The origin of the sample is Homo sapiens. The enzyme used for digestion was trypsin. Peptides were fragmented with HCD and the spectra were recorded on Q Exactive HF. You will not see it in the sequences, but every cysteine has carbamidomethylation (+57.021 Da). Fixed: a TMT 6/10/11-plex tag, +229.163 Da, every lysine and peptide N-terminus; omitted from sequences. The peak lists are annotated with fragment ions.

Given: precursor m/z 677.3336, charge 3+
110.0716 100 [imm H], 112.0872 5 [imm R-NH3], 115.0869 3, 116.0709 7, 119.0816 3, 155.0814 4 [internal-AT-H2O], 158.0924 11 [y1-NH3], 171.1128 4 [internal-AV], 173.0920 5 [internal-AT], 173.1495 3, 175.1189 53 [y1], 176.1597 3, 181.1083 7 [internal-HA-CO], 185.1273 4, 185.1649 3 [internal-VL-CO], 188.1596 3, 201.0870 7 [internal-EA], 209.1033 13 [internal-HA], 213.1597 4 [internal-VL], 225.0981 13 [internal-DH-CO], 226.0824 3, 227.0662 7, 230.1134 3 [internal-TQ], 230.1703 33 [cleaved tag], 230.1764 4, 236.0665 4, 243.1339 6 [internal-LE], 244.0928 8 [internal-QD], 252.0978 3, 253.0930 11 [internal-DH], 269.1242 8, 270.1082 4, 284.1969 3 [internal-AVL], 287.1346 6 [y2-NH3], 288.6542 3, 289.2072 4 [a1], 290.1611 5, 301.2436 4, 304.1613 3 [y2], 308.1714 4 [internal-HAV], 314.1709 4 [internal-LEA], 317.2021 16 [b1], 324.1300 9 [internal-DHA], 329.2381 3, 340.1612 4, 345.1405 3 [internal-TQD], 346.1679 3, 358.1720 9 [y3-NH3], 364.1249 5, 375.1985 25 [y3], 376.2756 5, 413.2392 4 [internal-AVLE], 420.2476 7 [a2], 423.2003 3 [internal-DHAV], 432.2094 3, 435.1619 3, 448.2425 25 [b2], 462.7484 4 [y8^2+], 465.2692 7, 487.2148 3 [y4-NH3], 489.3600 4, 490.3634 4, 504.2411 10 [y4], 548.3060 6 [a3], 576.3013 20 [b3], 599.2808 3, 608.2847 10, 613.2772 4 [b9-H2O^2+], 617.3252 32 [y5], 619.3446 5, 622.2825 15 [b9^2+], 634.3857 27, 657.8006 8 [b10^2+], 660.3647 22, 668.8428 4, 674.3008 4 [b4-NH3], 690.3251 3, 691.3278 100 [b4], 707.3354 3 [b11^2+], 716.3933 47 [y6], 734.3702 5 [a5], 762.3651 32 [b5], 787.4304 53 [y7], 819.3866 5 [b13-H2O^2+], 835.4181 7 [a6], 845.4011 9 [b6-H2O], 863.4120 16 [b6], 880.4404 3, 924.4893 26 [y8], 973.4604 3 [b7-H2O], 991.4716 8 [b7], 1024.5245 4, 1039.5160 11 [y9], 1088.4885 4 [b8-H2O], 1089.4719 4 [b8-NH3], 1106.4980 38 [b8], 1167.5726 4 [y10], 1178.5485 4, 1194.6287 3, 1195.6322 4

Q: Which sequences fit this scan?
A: SMQDATQDHAVLEAER (prob. 0.99)